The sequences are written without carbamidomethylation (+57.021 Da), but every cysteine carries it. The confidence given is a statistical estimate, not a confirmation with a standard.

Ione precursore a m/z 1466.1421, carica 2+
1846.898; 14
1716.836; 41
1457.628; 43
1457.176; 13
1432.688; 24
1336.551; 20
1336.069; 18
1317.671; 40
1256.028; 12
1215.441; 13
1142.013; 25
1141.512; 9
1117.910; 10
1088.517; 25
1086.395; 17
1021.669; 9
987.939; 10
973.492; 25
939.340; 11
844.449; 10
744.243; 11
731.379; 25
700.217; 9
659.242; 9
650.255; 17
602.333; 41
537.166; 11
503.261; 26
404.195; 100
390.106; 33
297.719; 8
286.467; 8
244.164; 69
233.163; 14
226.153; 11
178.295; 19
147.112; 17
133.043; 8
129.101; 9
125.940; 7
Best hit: IFCNDCEFEGNLDTKDELEVVCPK
Conf.: firm
Molecular formula: C124H191N31O45S3 | Calculated mass: 2930.2772 Da | Mass error: -2.6 ppm | Species: Methanococcus maripaludis | Measured neutral mass: 2930.270 Da
Fragment matches:
1846.898; 14 ?
1716.836; 41 y15
1457.628; 43 p-NH3(2+)
1457.176; 13 ?
1432.688; 24 y12
1336.551; 20 ?
1336.069; 18 y22(2+)
1317.671; 40 y11
1256.028; 12 b21-NH3(2+)
1215.441; 13 b9
1142.013; 25 ?
1141.512; 9 y19(2+)
1117.910; 10 ?
1088.517; 25 y9
1086.395; 17 b8
1021.669; 9 ?
987.939; 10 ?
973.492; 25 y8
939.340; 11 b7
844.449; 10 y7
744.243; 11 ?
731.379; 25 y6
700.217; 9 ?
659.242; 9 ?
650.255; 17 b5
602.333; 41 y5
537.166; 11 ?
503.261; 26 y4
404.195; 100 y3
390.106; 33 int. CND
297.719; 8 ?
286.467; 8 ?
244.164; 69 y2
233.163; 14 a2
226.153; 11 y2-H2O
178.295; 19 ?
147.112; 17 y1
133.043; 8 imm(C(cam))
129.101; 9 y1-H2O
125.940; 7 ?

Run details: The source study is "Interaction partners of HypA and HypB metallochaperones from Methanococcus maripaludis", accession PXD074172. The sample under study is from Methanococcus maripaludis. Recorded for this sample: material: Strep-Tactin affinity-purified protein complexes. Cleaved with trypsin. For these measurements the instrument was Orbitrap Fusion Lumos.